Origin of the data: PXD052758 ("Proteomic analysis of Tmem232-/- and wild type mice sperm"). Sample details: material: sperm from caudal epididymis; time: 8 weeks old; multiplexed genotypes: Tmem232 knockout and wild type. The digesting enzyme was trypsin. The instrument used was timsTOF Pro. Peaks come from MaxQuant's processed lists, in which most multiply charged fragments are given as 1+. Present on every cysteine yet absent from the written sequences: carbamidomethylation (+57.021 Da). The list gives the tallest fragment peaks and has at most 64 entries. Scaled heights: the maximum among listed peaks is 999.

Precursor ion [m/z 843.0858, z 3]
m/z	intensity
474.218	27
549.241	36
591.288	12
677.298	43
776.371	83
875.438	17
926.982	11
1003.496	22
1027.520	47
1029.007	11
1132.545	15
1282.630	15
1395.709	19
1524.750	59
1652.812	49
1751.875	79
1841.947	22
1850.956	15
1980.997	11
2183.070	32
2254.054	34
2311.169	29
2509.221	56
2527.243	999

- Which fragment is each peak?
  b4 474.218 | y4 549.241 | b10(2+) 591.288 | y5 677.298 | y6 776.371 | y7 875.438 | y8 1003.496 | y17(2+) 1027.520 | y9 1132.545 | b11 1282.630 | b12 1395.709 | b13 1524.750 | b14 1652.812 | b15 1751.875 | y15 1841.947 | b16 1850.956 | y18 2183.070 | b19 2254.054 | y19 2311.169 | p 2527.243

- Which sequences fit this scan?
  {"SEKEPDRPLETLEQVVQCDVR": 0.99}

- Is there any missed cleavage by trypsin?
  Uncut after K3; total 1.